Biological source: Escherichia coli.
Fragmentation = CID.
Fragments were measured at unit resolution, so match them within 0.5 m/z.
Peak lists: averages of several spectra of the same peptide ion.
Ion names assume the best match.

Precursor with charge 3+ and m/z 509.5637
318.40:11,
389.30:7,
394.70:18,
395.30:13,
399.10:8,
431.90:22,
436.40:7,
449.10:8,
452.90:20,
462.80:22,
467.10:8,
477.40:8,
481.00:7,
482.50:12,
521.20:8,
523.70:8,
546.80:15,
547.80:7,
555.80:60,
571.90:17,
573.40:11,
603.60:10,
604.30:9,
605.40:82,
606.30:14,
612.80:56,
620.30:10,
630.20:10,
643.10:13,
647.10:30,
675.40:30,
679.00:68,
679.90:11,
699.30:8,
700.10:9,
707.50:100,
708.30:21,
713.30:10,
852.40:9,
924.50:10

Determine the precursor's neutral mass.
From (m/z − 1.00728) × 3 we get 1525.669 Da.

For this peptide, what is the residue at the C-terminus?
It is lysine (K).

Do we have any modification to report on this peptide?
Yes, this peptide carries oxidation on M3 and oxidation on M7.

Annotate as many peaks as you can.
436.40 y4; 573.40 y5 +H; 924.50 y8 +FM[Oxidation]G; 462.80 y8²⁺; 555.80 y9²⁺ +W; 605.40 y10²⁺ +V; 679.00 y11²⁺ +M[Oxidation]; 707.50 y12²⁺ +G; 318.40 b3 +LGM[Oxidation]; 603.60 b5 +VW; 647.10 b11²⁺

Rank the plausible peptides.
LGM[Oxidation]VWFM[Oxidation]GHDSSK
Certainty: almost certain